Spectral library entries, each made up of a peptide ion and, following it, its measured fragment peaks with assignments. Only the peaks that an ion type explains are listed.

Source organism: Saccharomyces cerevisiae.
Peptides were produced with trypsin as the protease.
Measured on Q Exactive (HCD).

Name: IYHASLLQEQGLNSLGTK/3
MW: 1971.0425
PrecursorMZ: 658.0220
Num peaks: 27
136.075 107 Y immonium
201.123 210 y4-17^2
240.098 182 QE-18 internal
242.149 211 LQ internal
258.108 144 QE internal
305.181 338 y3
414.213 159 b3
418.264 106 y4
450.249 93 y9-18^2
485.250 120 b4
505.297 269 y5
554.268 92 b5-18
572.284 234 b5
602.316 92 y6-17
619.340 411 y6
667.356 378 b6-18
685.365 788 b6
732.424 176 y7
771.438 92 y8-18
789.444 999 y8
798.449 527 b7
900.476 242 y9-17
917.506 356 y9
926.509 212 b8
1028.533 97 y10-18
1046.548 274 y10
1055.555 135 b9
Confidence: secure, 99%

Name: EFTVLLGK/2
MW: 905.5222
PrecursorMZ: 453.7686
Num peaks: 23
72.081 362 V immonium
74.060 298 T immonium
84.045 183 E-18 immonium
84.081 223 K-17 immonium
86.097 999 L/I immonium
102.055 221 a1
120.081 750 F immonium
129.102 811 y1-18
130.086 79 y1-17
147.112 178 y1
173.128 201 TV-28 internal
186.123 87 y2-18
201.123 190 TV internal
204.134 645 y2
249.122 358 a2
259.108 76 b2-18
314.205 92 TVL internal
317.218 431 y3
360.154 92 b3-18
430.302 669 y4
459.224 83 b4-18
529.365 89 y5
630.415 95 y6
Confidence: secure, 99%

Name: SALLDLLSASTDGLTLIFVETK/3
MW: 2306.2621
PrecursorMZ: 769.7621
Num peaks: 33
159.076 309 b2
187.143 191 LT-28 internal
199.180 142 LL-28 internal
201.123 117 LS internal
215.138 157 LT internal
227.174 134 LL internal
229.117 176 LD internal
248.159 397 y2
254.149 124 b3-18
272.159 746 b3
342.201 310 LLD internal
359.191 311 y3-18
367.233 102 b4-18
377.201 321 y3
385.243 187 b4
387.186 119 TDGL internal
476.270 407 y4
482.259 315 b5-18
500.270 386 b5
585.361 92 a6
595.341 225 b6-18
613.354 448 b6
623.337 999 y5
708.429 101 b7-18
726.437 244 b7
736.421 933 y6
849.504 535 y7
866.495 104 b9-18
950.551 884 y8
1063.630 82 y9
1120.657 228 y10
1235.687 210 y11
1423.762 114 y13
Confidence: secure, 99%

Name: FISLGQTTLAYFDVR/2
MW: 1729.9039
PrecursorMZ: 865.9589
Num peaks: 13
120.080 887 F immonium
201.121 260 IS internal
233.163 873 a2
261.156 343 b2
274.185 999 y2
330.179 710 b3-18
348.191 615 b3
699.342 278 y5
770.380 637 y6
984.507 716 y8
1085.559 396 y9
1270.635 774 y11
1470.756 361 y13
Confidence: secure, 99%